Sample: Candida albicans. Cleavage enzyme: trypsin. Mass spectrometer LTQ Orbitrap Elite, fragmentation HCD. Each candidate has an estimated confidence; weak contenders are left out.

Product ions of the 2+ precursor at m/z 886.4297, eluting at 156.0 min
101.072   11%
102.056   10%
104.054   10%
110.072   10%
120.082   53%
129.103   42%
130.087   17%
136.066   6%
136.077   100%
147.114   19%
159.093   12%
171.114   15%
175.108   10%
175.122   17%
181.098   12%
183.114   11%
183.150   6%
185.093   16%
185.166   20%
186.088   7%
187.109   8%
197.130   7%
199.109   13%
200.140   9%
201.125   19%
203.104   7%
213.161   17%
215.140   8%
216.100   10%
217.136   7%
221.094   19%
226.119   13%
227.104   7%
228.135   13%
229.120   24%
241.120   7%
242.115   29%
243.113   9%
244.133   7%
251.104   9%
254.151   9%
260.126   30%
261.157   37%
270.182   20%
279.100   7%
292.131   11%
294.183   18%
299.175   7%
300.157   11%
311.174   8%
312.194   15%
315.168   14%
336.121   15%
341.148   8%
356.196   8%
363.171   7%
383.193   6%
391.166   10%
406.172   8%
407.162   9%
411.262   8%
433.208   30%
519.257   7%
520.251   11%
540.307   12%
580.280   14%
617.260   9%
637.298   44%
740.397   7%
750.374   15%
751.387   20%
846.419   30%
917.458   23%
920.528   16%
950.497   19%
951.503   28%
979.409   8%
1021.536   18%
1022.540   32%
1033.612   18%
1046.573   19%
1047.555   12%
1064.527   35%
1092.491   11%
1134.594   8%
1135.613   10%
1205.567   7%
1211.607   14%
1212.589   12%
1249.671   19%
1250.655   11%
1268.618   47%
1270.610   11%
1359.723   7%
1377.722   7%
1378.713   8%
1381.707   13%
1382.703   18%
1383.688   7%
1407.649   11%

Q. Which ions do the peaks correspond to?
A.
  136.08 immonium Y
  120.08 immonium F
  1268.62 y10
  1064.53 y8
  846.42 y6
  260.13 b3
  242.12 b3-18
  917.46 y7
  1382.70 y11 13C
  175.12 y1
  185.09 b2-18
  1211.61 y9
  1381.71 y11
  175.11 a2
  104.05 immonium M
  391.17 b4
  363.17 a4
  203.10 b2

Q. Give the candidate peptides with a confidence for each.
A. TTGMLGFFAPTFYYR
Certainty: high